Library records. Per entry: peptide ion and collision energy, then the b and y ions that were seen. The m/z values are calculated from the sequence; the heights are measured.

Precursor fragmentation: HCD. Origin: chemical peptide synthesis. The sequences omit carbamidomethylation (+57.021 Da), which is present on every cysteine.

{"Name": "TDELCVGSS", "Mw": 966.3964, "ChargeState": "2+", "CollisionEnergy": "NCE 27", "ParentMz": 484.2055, "peak_list": [[106.050,0.675,"y1"],[193.082,0.663,"y2"],[217.082,1.000,"b2"],[250.103,0.112,"y3"],[346.124,0.712,"b3"],[459.209,0.275,"b4"],[509.202,0.111,"y5"],[619.239,0.598,"b5"],[775.329,0.150,"b7"]]}

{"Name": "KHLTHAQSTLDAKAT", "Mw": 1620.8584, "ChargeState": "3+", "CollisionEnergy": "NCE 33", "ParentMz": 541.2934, "peak_list": [[120.066,0.213,"y1"],[191.103,0.375,"y2"],[266.161,0.173,"b2"],[309.180,0.181,"b5++"],[309.676,0.054,"y6++"],[319.198,0.228,"y3"],[379.245,0.129,"b3"],[390.235,0.339,"y4"],[408.727,0.373,"b7++"],[452.243,0.166,"b8++"],[467.746,0.019,"y9++"],[480.293,0.047,"b4"],[502.767,0.201,"b9++"],[503.264,0.134,"y10++"],[505.262,0.201,"y5"],[559.309,0.155,"b10++"],[571.794,0.090,"y11++"],[616.823,1.000,"b11++"],[618.346,0.194,"y6"],[622.318,0.096,"y12++"],[652.341,0.687,"b12++"],[678.859,0.386,"y13++"],[716.389,0.104,"b13++"],[719.393,0.086,"y7"],[747.389,0.290,"y14++"],[751.907,0.021,"b14++"],[806.425,0.217,"y8"],[816.448,0.093,"b7"],[903.480,0.038,"b8"],[934.484,0.051,"y9"],[1004.527,0.035,"b9"],[1005.521,0.081,"y10"],[1117.611,0.030,"b10"],[1142.580,0.022,"y11"],[1232.638,0.024,"b11"],[1243.628,0.022,"y12"],[1303.675,0.063,"b12"]]}

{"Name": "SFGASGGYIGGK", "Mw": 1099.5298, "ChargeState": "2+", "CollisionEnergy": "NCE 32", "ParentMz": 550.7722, "peak_list": [[147.113,0.055,"y1"],[204.134,0.026,"y2"],[235.108,0.268,"b2"],[261.156,0.262,"y3"],[292.129,0.346,"b3"],[369.693,0.043,"y8++"],[374.240,0.163,"y4"],[594.325,0.051,"y6"],[651.346,0.248,"y7"],[738.378,0.488,"y8"],[809.415,0.163,"y9"],[840.389,0.040,"b9"],[866.437,1.000,"y10"]]}

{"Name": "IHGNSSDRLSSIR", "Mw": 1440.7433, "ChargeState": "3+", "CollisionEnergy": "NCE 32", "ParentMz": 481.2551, "peak_list": [[175.119,0.066,"y1"],[251.150,0.143,"b2"],[288.203,0.003,"y2"],[308.172,0.009,"b3"],[366.230,0.096,"y6++"],[375.235,0.010,"y3"],[422.215,0.003,"b4"],[423.743,0.003,"y7++"],[434.207,0.002,"b8++"],[462.267,0.029,"y4"],[467.259,0.010,"y8++"],[490.749,0.001,"b9++"],[510.775,0.024,"y9++"],[534.265,0.002,"b10++"],[567.797,0.073,"y10++"],[575.351,0.022,"y5"],[577.781,0.011,"b11++"],[596.307,1.000,"y11++"],[664.837,0.108,"y12++"],[731.452,0.002,"y6"],[1154.555,0.001,"b11"]]}

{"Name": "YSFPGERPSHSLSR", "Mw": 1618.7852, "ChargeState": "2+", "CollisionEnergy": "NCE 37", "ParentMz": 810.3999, "peak_list": [[175.119,0.892,"y1"],[251.103,0.406,"b2"],[262.151,0.161,"y2"],[462.267,0.187,"y4"],[470.260,0.331,"y8++"],[599.326,0.169,"y5"],[611.818,0.293,"y11++"],[685.352,0.092,"y12++"],[686.358,0.145,"y6"],[783.411,1.000,"y7"],[837.389,0.147,"b7"],[1158.533,0.108,"b10"]]}

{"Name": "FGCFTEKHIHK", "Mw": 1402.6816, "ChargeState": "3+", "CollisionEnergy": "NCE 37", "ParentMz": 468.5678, "peak_list": [[147.113,1.000,"y1"],[205.097,0.226,"b2"],[284.172,0.672,"y2"],[365.128,0.173,"b3"],[397.256,0.173,"y3"],[446.754,0.121,"y7++"],[534.315,0.212,"y4"],[600.303,0.117,"y9++"],[628.814,0.190,"y10++"],[662.410,0.120,"y5"],[791.452,0.105,"y6"],[892.500,0.260,"y7"],[1039.568,0.155,"y8"]]}

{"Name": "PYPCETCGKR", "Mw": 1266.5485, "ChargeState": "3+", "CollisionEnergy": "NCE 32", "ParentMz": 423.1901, "peak_list": [[175.119,0.238,"y1"],[180.621,0.004,"y3++"],[260.637,0.028,"y4++"],[261.123,0.169,"b2"],[303.214,0.022,"y2"],[311.160,0.031,"y5++"],[358.176,0.005,"b3"],[360.235,0.148,"y3"],[375.682,0.013,"y6++"],[455.697,0.306,"y7++"],[504.223,1.000,"y8++"],[518.207,0.026,"b4"],[520.266,0.208,"y4"],[585.755,0.089,"y9++"],[621.314,0.335,"y5"],[647.249,0.011,"b5"],[750.356,0.485,"y6"],[910.387,0.717,"y7"],[1007.440,0.031,"y8"]]}

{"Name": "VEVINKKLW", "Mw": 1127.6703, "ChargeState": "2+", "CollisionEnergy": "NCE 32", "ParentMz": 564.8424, "peak_list": [[205.097,0.241,"y1"],[229.118,1.000,"b2"],[318.181,0.099,"y2"],[328.187,0.251,"b3"],[342.208,0.013,"b6++"],[344.711,0.023,"y5++"],[401.253,0.108,"y6++"],[406.255,0.013,"b7++"],[441.271,0.025,"b4"],[446.276,0.144,"y3"],[450.787,0.312,"y7++"],[462.797,0.056,"b8++"],[515.308,0.195,"y8++"],[555.314,0.015,"b5"],[574.371,0.104,"y4"],[683.409,0.020,"b6"],[688.414,0.272,"y5"],[801.498,0.259,"y6"],[811.504,0.090,"b7"],[900.567,0.219,"y7"],[924.588,0.106,"b8"],[1029.609,0.063,"y8"]]}

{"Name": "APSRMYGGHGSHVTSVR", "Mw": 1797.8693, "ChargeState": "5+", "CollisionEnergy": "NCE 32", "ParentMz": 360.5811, "peak_list": [[169.097,0.018,"b2"],[175.119,0.275,"y1"],[181.113,0.002,"y3++"],[231.637,0.010,"y4++"],[274.187,0.064,"y2"],[281.171,0.003,"y5++"],[327.174,0.023,"y9+++"],[346.181,0.003,"y10+++"],[349.701,0.082,"y6++"],[361.219,0.522,"y3"],[365.188,0.004,"y11+++"],[382.181,0.023,"b7++"],[393.217,0.014,"y7++"],[410.692,0.004,"b8++"],[421.728,0.069,"y8++"],[462.267,1.000,"y4"],[479.222,0.004,"b9++"],[490.257,0.046,"y9++"],[507.732,0.026,"b10++"],[515.256,0.004,"y14+++"],[518.768,0.012,"y10++"],[544.267,0.089,"y15+++"],[547.279,0.043,"y11++"],[551.248,0.012,"b11++"],[561.336,0.275,"y5"],[628.810,0.020,"y12++"],[669.312,0.012,"b13++"],[694.330,0.008,"y13++"],[698.394,0.056,"y6"],[785.426,0.034,"y7"],[820.377,0.010,"b8"],[842.448,0.075,"y8"]]}